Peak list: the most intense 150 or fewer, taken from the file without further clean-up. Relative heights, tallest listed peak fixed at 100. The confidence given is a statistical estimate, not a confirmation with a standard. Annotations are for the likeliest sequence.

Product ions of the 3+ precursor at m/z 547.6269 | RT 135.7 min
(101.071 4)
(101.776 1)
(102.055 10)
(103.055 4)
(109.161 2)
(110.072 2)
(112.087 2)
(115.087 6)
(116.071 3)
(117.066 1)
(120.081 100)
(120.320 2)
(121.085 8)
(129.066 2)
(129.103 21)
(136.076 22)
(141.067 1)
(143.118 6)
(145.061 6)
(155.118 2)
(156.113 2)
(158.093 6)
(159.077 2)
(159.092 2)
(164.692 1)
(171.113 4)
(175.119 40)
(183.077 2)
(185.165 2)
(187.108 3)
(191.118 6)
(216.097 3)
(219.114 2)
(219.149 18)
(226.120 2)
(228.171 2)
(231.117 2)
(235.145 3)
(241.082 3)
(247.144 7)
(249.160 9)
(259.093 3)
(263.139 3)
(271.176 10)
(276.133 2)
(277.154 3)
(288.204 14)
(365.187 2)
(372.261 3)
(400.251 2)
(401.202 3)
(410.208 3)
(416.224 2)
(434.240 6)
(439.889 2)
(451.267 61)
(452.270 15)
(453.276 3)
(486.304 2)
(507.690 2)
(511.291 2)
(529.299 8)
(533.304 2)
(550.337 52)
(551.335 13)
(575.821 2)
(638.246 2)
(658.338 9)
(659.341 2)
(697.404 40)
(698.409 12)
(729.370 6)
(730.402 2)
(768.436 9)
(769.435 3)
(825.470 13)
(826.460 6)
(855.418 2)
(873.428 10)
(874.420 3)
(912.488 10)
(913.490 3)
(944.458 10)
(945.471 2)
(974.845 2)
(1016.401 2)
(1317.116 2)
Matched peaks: 175.12 (y1+ +R), 288.20 (y2+ +L), 451.27 (y3+ +Y), 550.34 (y4+ +V), 697.40 (y5+ +F), 768.44 (y6+ +A), 825.47 (y7+ +G), 912.49 (y8+ +S), 400.25 (b4+), 529.30 (b5+ +E), 658.34 (b6+ +E), 729.37 (b7+ +A), 365.19 (b7++), 873.43 (b9+ +SG), 944.46 (b10+ +A), 158.09 (y1-NH3+), 271.18 (y2-NH3+), 434.24 (y3-NH3+), 533.30 (y4-NH3+), 511.29 (b5-H2O+), 855.42 (b9-H2O+), 372.26 (a4+), 101.07 (int. GA-CO), 117.07 (int. SG-CO), 129.07 (int. GA), 141.07 (int. TG-H2O), 143.12 (int. GI-CO), 145.06 (int. SG), 159.08 (int. TG), 171.11 (int. GI), 216.10 (int. ASG), 219.15 (int. FV-CO), 235.15 (int. VY-CO), 241.08 (int. EE-H2O), 247.14 (int. FV), 249.16 (int. YL-CO), 259.09 (int. EE), 263.14 (int. VY), 276.13 (int. GAF), 277.15 (int. YL), 401.20 (int. TGIE), 410.21 (int. FVY), 102.06 (Imm-E), 112.09 (Imm-R-NH3), 120.08 (Imm-F), 136.08 (Imm-Y), 121.09 (Imm-F iso1), 452.27 (y3+ iso1), 453.28 (y3+ iso2), 551.34 (y4+ iso1), 659.34 (b6+ iso1), 698.41 (y5+ iso1), 769.44 (y6+ iso1), 913.49 (y8+ iso1)
Sequence: KTGIEEASGAFVYLR
How sure: 99%
Mass error: +1.2 ppm; Intensity explained: 86%; Backbone bonds with an ion: 11 of 14; Species: Homo sapiens; Order taken from the database: K1-I4

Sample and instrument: The biological material was derived from Homo sapiens. Proteolysis was carried out with trypsin. Tandem mass spectra were obtained by HCD.